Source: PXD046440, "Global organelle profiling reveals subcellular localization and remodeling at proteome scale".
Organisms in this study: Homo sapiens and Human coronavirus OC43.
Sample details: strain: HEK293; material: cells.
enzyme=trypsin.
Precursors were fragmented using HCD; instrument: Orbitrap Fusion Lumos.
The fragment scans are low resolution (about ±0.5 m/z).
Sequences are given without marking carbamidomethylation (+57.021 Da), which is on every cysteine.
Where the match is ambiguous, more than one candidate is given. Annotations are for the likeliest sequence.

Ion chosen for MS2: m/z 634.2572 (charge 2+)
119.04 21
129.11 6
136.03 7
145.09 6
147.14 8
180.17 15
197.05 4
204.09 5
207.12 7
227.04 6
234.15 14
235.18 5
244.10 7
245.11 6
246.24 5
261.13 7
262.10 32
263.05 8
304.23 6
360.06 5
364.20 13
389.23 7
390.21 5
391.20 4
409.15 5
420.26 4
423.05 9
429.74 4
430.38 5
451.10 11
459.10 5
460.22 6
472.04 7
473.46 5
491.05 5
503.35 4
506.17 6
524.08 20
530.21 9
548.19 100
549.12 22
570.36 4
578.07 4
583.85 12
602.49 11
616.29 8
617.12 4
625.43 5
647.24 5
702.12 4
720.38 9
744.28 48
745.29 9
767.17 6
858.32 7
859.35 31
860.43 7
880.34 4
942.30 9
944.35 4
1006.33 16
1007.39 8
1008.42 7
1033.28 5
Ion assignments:
- 147.14: y(1) +K
- 204.09: y(2) +G
- 364.20: y(3) +C
- 451.10: y(4) +S
- 548.19: y(5) +P
- 647.24: y(6) +V
- 744.28: y(7) +P
- 859.35: y(8) +D
- 1006.33: y(9) +M(+15.99)
- 583.85: y(10)^2+ +C
- 262.10: b(2) +TC
- 409.15: b(3) +M(+15.99)
- 524.08: b(4) +D
- 720.38: b(6) +PV
- 129.11: y(1)-18
- 530.21: y(5)-18
- 244.10: b(2)-18
- 506.17: b(4)-18
- 702.12: b(6)-18
- 234.15: a(2)
- 549.12: y(5) M+1
- 745.29: y(7) M+1
- 860.43: y(8) M+1
- 1007.39: y(9) M+1
Suggested sequence: TCM(+15.99)DPVPSCGK [0.99]
Elemental formula: C49H82N14O19S3 | Calculated mass: 1266.5043 Da | Error: -3.5 ppm | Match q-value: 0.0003 | From protein: Transcriptional repressor NF-X1 (NFX1, Q12986) | Residues whose order the peaks leave open: none